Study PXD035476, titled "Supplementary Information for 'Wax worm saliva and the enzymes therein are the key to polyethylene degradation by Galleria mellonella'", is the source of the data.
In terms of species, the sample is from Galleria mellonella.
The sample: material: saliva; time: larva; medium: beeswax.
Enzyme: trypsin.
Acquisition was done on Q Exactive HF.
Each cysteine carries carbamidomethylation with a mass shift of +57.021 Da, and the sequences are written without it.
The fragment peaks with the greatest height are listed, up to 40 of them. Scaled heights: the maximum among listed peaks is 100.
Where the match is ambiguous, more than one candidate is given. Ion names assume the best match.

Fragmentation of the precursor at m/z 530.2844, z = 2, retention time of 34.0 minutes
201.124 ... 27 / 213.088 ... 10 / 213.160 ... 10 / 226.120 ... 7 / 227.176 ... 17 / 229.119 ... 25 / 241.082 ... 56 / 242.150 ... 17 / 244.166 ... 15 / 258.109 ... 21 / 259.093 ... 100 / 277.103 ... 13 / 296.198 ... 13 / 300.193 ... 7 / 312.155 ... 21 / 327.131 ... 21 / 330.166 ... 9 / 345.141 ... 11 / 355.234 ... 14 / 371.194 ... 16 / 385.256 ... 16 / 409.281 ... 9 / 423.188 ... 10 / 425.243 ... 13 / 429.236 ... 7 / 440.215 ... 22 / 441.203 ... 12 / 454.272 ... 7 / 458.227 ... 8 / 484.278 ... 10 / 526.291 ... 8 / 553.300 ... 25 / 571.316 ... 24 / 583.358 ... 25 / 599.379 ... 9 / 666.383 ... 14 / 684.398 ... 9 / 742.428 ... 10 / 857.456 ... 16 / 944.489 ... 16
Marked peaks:
227.18  b2
259.09  y2-H2O
277.10  y2
300.19  internal SIV
312.16  internal ESI-H2O
327.13  internal QES-H2O
330.17  internal ESI
345.14  internal QES
355.23  b3
371.19  internal LQE
429.24  internal ESIV
458.23  internal LQES
484.28  b4
553.30  b5-H2O
571.32  b5
666.38  b6-H2O
684.40  b6
Best hit: ILQESIVEE
P(correct): 99%
Modified residues: none
Share of listed intensity explained: 47%
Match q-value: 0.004
Cleavage: one end was not made by the enzyme